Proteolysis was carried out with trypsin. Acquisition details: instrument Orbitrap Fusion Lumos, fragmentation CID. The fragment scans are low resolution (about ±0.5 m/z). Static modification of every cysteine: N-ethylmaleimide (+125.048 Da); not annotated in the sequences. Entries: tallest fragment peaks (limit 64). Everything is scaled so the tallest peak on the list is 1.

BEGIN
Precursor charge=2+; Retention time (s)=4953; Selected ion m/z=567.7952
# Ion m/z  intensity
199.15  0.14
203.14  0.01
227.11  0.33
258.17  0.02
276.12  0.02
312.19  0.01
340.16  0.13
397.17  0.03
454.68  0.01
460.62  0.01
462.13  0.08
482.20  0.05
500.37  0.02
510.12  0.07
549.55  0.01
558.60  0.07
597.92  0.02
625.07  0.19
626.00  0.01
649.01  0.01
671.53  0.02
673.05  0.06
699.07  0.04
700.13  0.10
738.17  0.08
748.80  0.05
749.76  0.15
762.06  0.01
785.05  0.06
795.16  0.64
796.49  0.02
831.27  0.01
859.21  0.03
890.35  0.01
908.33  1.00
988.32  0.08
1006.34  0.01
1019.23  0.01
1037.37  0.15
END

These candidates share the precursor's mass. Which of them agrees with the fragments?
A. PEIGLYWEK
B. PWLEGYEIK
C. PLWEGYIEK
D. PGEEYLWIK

Answer: A

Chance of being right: 0.99
Fragment annotation: [(908.33, "y7"), (795.16, "y6"), (227.11, "b2"), (625.07, "y4"), (1037.37, "y8"), (199.15, "a2"), (340.16, "b3"), (738.17, "y5"), (988.32, "b8"), (462.13, "y3"), (510.12, "b5"), (558.60, "precursor-H2O^2"), (673.05, "b6"), (482.20, "a5"), (859.21, "b7"), (397.17, "b4"), (276.12, "y2"), (626.00, "y4 M+1")]